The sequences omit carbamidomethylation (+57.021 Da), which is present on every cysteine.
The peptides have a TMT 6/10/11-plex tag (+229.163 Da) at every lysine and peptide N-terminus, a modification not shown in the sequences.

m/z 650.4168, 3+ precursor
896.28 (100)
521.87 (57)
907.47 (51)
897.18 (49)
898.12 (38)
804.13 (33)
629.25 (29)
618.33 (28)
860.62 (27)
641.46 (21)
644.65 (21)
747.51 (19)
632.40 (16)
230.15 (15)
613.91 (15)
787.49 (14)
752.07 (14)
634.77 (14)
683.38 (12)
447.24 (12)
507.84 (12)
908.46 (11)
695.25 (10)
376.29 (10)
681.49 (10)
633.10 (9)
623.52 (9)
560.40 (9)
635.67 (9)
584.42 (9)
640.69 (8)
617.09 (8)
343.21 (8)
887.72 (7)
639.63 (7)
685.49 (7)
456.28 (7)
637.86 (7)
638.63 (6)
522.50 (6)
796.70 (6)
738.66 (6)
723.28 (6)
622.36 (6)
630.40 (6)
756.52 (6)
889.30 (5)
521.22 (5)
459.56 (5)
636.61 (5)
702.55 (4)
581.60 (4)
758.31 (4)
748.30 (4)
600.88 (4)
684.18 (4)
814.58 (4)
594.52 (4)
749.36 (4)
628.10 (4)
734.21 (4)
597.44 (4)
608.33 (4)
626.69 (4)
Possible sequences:
1. LLQTKPSYLAK (confident)
Monoisotopic mass: 1948.2330 Da; Bond coverage: 9 of 10; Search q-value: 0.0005; From protein: IQ motif containing GTPase activating protein 2 (Iqgap2, A0A8I6AM38); Position in protein: 891-901; Taxon: Rattus norvegicus; Neutral mass: 1948.229 Da
Assigned peaks: 521.87 -> b5^2 | 907.47 -> y6 | 804.13 -> y10^2 | 644.65 -> parent-H2O^3 | 747.51 -> y9^2 | 613.91 -> b7^2 | 787.49 -> b10^2 | 752.07 -> b9^2 | 683.38 -> y8^2 | 447.24 -> y2 | 908.46 -> y6 isotope | 695.25 -> b8^2 | 376.29 -> y1 | 633.10 -> y7^2 | 560.40 -> y3 | 584.42 -> b3 | 343.21 -> b1 | 685.49 -> b4 | 456.28 -> b2 | 723.28 -> y4

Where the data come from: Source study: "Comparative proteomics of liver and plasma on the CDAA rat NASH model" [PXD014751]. Source species: Rattus norvegicus. Experimental condition: strain: Han Wistar (RjHan:WI); time: 12 weeks on diet; diet: CDAA and CSAA animals mixed in one TMT plex. The digestion used trypsin. Spectra were acquired by CID fragmentation; the instrument was Orbitrap Fusion Lumos. Expect fragment mass errors of up to 0.5 m/z.